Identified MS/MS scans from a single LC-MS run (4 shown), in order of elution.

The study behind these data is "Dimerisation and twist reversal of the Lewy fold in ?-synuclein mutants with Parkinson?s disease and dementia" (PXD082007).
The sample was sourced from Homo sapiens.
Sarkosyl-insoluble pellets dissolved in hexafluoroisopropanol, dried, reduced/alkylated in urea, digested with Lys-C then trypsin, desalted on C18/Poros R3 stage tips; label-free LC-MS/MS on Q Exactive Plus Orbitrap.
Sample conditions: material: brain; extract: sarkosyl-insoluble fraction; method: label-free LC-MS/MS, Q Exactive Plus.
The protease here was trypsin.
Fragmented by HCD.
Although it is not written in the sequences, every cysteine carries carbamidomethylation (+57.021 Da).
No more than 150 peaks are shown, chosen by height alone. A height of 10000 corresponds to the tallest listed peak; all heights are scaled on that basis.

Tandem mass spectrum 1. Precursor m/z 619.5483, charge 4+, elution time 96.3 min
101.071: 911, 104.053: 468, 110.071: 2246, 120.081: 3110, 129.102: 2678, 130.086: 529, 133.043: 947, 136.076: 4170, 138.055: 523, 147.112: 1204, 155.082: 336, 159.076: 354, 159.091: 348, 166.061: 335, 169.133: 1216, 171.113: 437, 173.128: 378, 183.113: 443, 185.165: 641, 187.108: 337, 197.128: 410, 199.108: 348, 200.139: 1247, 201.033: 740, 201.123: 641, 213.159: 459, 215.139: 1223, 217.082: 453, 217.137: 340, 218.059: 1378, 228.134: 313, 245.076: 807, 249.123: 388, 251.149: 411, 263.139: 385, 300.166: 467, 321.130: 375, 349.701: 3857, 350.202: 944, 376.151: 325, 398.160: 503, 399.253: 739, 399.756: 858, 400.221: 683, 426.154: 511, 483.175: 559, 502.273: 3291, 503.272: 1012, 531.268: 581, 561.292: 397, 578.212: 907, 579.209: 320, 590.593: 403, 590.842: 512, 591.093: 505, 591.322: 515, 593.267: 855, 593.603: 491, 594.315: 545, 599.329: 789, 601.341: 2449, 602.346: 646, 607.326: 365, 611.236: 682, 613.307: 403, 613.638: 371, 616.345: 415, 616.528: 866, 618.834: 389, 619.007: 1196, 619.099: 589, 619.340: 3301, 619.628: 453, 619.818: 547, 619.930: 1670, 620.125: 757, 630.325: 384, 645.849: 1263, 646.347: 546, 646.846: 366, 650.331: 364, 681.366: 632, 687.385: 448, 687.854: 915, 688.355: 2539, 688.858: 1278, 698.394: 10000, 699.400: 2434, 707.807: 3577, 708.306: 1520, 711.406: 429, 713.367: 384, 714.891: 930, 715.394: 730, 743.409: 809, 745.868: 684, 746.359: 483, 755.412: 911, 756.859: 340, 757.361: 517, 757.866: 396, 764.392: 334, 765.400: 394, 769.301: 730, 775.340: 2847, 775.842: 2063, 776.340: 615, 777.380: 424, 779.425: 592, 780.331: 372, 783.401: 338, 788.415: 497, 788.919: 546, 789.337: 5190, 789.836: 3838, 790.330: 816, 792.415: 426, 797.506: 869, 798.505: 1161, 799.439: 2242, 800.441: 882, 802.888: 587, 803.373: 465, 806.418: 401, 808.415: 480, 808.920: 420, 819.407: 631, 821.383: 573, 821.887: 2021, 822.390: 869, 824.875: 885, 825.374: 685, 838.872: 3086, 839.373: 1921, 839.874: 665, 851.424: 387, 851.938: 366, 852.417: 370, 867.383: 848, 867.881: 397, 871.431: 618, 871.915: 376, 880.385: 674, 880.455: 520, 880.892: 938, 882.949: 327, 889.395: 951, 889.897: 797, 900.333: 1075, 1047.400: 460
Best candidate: GACHGQTGMFPRNYVTPVNRNV
Confidence: 98%
Lower-ranked matches: none found
Elemental formula: C105H163N35O31S2
Cleavages seen: 12 of 21
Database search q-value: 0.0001
Observed mass: 2474.164 Da
Interpreted peaks: y6 at 698.394; b14++ at 789.337; immonium Y at 136.076; y6++ at 349.701; b14++ M+1 at 789.836; b13++ at 707.807; y4 at 502.273; immonium F at 120.081; b15++ at 838.872; y5 at 601.341; y6 M+1 at 699.400; immonium H at 110.071; y7 at 799.439; b15++ M+1 at 839.373; b13++ M+1 at 708.306; internal PV-CO at 169.133; b9 at 900.333; y4 M+1 at 503.272; b16++ at 889.395; immonium C(cam) at 133.043; y6++ M+1 at 350.202; b16-NH3++ at 880.892; y12++ at 714.891; a2 at 101.071; y7 M+1 at 800.441; b16+++ at 593.267; b16++ M+1 at 889.897; y12++ M+1 at 715.394; b8 at 769.301; y7++ at 400.221; b6 at 611.236; b16-H2O++ at 880.385; b15++ M+2 at 839.874; y5 M+1 at 602.346; internal VT at 201.123; y6-NH3 at 681.366; y13-H2O++ at 779.425; internal PRNY at 531.268; b5 at 483.175; y13++ M+1 at 788.919; b4 at 426.154; a4 at 398.160; y13++ at 788.415; b16+++ M+1 at 593.603; immonium M at 104.053; b10 at 1047.400; internal VT-H2O at 183.113; internal TP-CO at 171.113; internal PV at 197.128; internal YV at 263.139; internal VT-CO at 173.128; b14-H2O++ at 780.331; internal TG at 159.076; internal TP at 199.108; b8-H2O++ at 376.151

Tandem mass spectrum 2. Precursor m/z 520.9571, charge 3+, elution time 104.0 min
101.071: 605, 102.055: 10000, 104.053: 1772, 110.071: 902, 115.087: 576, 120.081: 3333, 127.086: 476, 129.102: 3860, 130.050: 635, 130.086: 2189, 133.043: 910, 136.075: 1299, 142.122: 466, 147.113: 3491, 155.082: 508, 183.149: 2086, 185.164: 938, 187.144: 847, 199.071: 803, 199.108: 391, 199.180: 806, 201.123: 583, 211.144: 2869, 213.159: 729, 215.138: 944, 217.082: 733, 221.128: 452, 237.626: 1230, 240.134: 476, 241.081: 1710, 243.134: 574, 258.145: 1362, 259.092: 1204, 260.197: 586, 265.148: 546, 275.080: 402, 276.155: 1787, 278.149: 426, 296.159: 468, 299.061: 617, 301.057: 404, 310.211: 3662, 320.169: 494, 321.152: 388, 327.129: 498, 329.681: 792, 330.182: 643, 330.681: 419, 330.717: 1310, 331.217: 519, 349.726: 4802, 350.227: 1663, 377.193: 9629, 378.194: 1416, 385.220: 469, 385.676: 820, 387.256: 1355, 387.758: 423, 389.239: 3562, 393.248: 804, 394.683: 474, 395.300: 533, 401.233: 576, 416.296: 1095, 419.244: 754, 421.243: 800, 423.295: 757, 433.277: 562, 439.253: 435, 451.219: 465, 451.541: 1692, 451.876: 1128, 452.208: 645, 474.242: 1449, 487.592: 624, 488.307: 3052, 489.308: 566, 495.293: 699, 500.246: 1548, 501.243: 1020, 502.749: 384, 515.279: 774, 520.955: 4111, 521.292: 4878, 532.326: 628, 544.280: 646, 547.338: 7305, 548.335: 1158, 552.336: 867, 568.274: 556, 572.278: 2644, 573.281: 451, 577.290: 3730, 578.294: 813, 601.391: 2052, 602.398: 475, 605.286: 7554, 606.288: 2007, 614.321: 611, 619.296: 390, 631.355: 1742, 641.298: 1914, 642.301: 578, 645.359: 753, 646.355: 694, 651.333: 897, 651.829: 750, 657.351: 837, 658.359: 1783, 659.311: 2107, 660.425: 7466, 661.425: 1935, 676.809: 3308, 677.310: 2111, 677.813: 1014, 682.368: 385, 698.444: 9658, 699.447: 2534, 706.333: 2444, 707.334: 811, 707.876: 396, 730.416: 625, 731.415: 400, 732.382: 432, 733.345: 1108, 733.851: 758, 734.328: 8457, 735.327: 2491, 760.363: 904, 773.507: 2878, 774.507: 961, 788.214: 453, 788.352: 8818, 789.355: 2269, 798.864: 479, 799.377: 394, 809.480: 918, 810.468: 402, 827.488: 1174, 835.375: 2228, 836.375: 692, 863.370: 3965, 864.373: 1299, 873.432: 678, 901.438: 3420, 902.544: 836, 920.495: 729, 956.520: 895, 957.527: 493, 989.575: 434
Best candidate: NRETASELLMRLK
Confidence: 99%
Lower-ranked matches: none found
Elemental formula: C65H117N21O21S
Cleavages seen: 9 of 12
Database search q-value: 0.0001
Observed mass: 1559.849 Da
Interpreted peaks: immonium E at 102.055; b7 at 788.352; y5 at 660.425; y4 at 547.338; p+++ M+1 at 521.292; p+++ at 520.955; y1-H2O at 129.102; y1 at 147.113; b8 at 901.438; y6 at 773.507; b5 at 572.278; b7 M+1 at 789.355; y1-NH3 at 130.086; b6 at 659.311; y5 M+1 at 661.425; b6-H2O at 641.298; immonium M at 104.053; y6++ at 387.256; y5++ at 330.717; y3 at 416.296; b4 at 501.243; y6 M+1 at 774.507; a7 at 760.363; b11++ at 651.333; y7 at 902.544; b7-H2O++ at 385.676; p-NH3+++ at 515.279; b11++ M+1 at 651.829; y8++ at 495.293; a5 at 544.280; y2 at 260.197; b6-H2O M+1 at 642.301; internal LMR at 401.233; y5++ M+1 at 331.217; b7++ at 394.683; b8++ at 451.219; b5 M+1 at 573.281; y8 at 989.575; y6++ M+1 at 387.758; b12++ at 707.876; b6-H2O++ at 321.152
Likely also present: RYGPMEEPLVIEK, 3+, precursor 520.94. Ions: y2 at 276.155; b2 at 320.169; b3 at 377.193; y3 at 389.239; b4 at 474.242; y4 at 488.307; y5 at 601.391; b5 at 605.286; y6 at 698.444; b6 at 734.328; y7 at 827.488; b7 at 863.370

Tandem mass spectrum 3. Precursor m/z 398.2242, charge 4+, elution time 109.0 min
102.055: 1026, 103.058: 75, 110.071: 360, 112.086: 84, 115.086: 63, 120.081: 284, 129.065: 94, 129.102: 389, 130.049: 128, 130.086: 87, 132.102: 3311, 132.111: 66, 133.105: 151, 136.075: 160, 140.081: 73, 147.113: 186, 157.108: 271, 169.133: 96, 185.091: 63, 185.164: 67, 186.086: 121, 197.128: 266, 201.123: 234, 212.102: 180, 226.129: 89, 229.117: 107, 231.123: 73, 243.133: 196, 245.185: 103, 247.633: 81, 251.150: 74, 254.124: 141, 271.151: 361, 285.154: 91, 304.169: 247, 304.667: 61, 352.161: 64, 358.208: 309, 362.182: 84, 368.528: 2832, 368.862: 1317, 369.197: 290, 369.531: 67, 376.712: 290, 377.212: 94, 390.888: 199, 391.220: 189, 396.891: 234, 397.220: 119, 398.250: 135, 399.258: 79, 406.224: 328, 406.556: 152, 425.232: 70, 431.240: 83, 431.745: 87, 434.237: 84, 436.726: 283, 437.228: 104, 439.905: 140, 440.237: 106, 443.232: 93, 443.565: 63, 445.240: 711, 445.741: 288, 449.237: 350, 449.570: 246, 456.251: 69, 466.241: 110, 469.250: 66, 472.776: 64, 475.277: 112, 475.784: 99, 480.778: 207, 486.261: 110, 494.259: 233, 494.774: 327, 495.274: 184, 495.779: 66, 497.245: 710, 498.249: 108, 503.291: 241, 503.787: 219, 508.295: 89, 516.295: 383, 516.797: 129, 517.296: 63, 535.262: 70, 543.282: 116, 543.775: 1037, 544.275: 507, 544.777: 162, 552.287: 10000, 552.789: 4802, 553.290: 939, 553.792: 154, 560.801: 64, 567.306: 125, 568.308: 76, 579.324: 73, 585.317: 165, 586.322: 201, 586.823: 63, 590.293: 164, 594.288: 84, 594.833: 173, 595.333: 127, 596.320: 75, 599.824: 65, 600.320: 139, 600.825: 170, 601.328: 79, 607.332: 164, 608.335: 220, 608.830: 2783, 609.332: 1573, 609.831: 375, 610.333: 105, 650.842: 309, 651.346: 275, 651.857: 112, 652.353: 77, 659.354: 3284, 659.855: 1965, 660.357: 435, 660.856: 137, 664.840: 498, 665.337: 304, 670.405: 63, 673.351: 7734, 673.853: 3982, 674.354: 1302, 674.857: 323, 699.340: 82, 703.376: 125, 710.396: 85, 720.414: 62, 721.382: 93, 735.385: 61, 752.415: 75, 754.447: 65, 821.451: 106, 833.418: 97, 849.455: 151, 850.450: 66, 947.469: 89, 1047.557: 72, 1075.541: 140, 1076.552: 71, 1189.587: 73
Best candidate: RNPEVRHVDLEIL
Confidence: 99%
Lower-ranked matches: none found
Elemental formula: C69H116N22O21
Cleavages seen: 10 of 12
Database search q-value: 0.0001
Observed mass: 1588.868 Da
Interpreted peaks: b9++ at 552.287; b11++ at 673.351; b9++ M+1 at 552.789; b11++ M+1 at 673.853; y1 at 132.102; b9+++ at 368.528; b10++ at 608.830; b10++ M+1 at 609.332; b9+++ M+1 at 368.862; b11++ M+2 at 674.354; b9-NH3++ at 543.775; immonium E at 102.055; b9++ M+2 at 553.290; b7++ at 445.240; b4 at 497.245; b9-NH3++ M+1 at 544.275; b11-NH3++ at 664.840; b10++ M+2 at 609.831; b2 at 271.151; immonium H at 110.071; b11+++ at 449.237; b10+++ at 406.224; b8++ at 494.774; b11++ M+3 at 674.857; b11-NH3++ M+1 at 665.337; b9+++ M+2 at 369.197; b6++ at 376.712; b7++ M+1 at 445.741; b7-NH3++ at 436.726; b11+++ M+1 at 449.570; internal EV-CO at 201.123; internal LE at 243.133; b8++ M+1 at 495.274; internal NP at 212.102; b10-NH3++ M+1 at 600.825; b9-NH3++ M+2 at 544.777; b9++ M+3 at 553.792; b10+++ M+1 at 406.556; y1 M+1 at 133.105; b2-NH3 at 254.124; b10-NH3++ at 600.320; b9-H2O++ at 543.282; y11-NH3++ at 651.857; b8-NH3++ at 486.261; b4 M+1 at 498.249; internal EV at 229.117; b10++ M+3 at 610.333; b7-NH3++ M+1 at 437.228; y2 at 245.185; b6++ M+1 at 377.212; b12-NH3++ at 721.382; immonium R-NH3 at 112.086; b10-NH3++ M+2 at 601.328; y11-NH3++ M+1 at 652.353; immonium E M+1 at 103.058; b6 at 752.415; b5 at 596.320; b9+++ M+3 at 369.531; b8++ M+2 at 495.779; a4 at 469.250; b10-H2O++ at 599.824; internal HVD at 352.161; b6-NH3 at 735.385

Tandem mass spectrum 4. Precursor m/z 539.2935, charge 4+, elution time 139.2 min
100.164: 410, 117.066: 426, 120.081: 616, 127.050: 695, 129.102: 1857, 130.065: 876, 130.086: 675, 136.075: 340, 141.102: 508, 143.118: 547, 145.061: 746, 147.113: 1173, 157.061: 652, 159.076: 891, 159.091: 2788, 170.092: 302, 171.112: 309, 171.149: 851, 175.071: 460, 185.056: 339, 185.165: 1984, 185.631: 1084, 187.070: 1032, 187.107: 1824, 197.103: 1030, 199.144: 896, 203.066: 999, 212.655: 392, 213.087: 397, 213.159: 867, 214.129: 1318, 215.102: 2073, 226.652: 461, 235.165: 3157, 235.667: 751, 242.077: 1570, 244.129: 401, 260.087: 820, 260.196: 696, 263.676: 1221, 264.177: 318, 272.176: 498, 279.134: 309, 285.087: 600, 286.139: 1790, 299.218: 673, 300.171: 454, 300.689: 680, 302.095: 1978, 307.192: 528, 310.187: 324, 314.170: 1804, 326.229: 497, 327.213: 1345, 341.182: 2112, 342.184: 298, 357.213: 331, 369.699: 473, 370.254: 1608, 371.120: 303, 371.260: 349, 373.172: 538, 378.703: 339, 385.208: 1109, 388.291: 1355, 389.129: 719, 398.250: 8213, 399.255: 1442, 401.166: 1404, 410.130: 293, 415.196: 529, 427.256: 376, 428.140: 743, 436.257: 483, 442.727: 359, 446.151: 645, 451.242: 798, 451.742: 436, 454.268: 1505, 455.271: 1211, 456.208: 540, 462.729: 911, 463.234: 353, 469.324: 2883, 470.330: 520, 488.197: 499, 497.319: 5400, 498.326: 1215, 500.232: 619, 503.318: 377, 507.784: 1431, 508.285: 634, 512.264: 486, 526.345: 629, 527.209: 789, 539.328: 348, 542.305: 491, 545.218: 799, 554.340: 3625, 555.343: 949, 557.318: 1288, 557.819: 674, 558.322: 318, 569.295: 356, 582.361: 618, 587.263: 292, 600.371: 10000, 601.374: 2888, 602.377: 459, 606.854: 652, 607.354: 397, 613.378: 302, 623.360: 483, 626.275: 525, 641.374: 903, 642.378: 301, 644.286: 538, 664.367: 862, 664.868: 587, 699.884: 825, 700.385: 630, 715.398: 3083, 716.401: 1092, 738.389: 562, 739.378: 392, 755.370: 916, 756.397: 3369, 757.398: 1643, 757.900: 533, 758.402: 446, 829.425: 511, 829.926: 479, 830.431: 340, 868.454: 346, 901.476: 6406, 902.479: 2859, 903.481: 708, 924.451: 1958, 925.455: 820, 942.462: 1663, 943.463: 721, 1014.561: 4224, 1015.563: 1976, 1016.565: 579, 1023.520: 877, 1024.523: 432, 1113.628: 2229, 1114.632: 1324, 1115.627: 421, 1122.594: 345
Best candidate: GRIAVGSDADVVIWDPDKLK
Confidence: 99%
Lower-ranked matches: none found
Elemental formula: C96H156N26O30
Cleavages seen: 18 of 19
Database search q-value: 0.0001
Observed mass: 2153.145 Da
Interpreted peaks: y5 at 600.371; b4 at 398.250; y7 at 901.476; b5 at 497.319; y8 at 1014.561; b6 at 554.340; b8 at 756.397; y6 at 715.398; y5 M+1 at 601.374; a5 at 469.324; y7 M+1 at 902.479; immonium W at 159.091; y9 at 1113.628; internal PDK at 341.182; internal DV at 215.102; internal VI-CO at 185.165; internal DAD at 302.095; y8 M+1 at 1015.563; b10-H2O at 924.451; y1-H2O at 129.102; internal DV-CO at 187.107; internal DVV at 314.170; internal ADV at 286.139; b10 at 942.462; b8 M+1 at 757.398; a4 at 370.254; internal GSD-H2O at 242.077; internal PDKL at 454.268; b4 M+1 at 399.255; y8++ at 507.784; internal DADV at 401.166; y3 at 388.291; b3 at 327.213; y9 M+1 at 1114.632; b2 at 214.129; y9++ at 557.318; b5 M+1 at 498.326; y1 at 147.113; internal ADVV at 385.208; y6 M+1 at 716.401; internal DA at 187.070; b2-NH3 at 197.103; internal SD at 203.066; b6 M+1 at 555.343; b10-H2O++ at 462.729; b7 at 641.374; internal VV at 199.144; internal DA-CO at 159.076; b11-H2O at 1023.520; internal VI at 213.159; y11++ at 664.367; internal VV-CO at 171.149; y12++ at 699.884; internal GSD at 260.087; b10-H2O M+1 at 925.455; y7++ at 451.242; internal GS at 145.061; b10 M+1 at 943.463; internal SDAD at 389.129; y7 M+2 at 903.481; y2 at 260.196; internal GS-H2O at 127.050; y5++ at 300.689; y1-NH3 at 130.086; y9++ M+1 at 557.819; a3 at 299.218; y10++ at 606.854; y8++ M+1 at 508.285; y12++ M+1 at 700.385; a6 at 526.345; y5-H2O at 582.361; y11++ M+1 at 664.868; y8 M+2 at 1016.565; b8-H2O at 738.389; internal AV-CO at 143.118; internal DPDK at 456.208; internal IWD at 415.196; a5 M+1 at 470.330; y15++ at 829.425; internal IW-CO at 272.176; b11-H2O++ at 512.264; b7-H2O at 623.360; y15++ M+1 at 829.926; b8-H2O++ at 369.699; internal SD-CO at 175.071; y5 M+2 at 602.377; internal IW at 300.171; b8 M+2 at 758.402; y7++ M+1 at 451.742; b11-H2O M+1 at 1024.523; internal GS-CO at 117.066; y9 M+2 at 1115.627; internal DK at 244.129; internal DP at 213.087; y10++ M+1 at 607.354; b8-NH3 at 739.378; y4 at 503.318; internal DVVI at 427.256; y7-NH3++ at 442.727; b10-H2O++ M+1 at 463.234; a4 M+1 at 371.260; b12-H2O at 1122.594; y15++ M+2 at 830.431; internal SD-H2O at 185.056; b8++ at 378.703; internal DKL at 357.213; b3-NH3 at 310.187; y9++ M+2 at 558.322; internal AV at 171.112; a7 at 613.378; b7 M+1 at 642.378; internal PDK M+1 at 342.184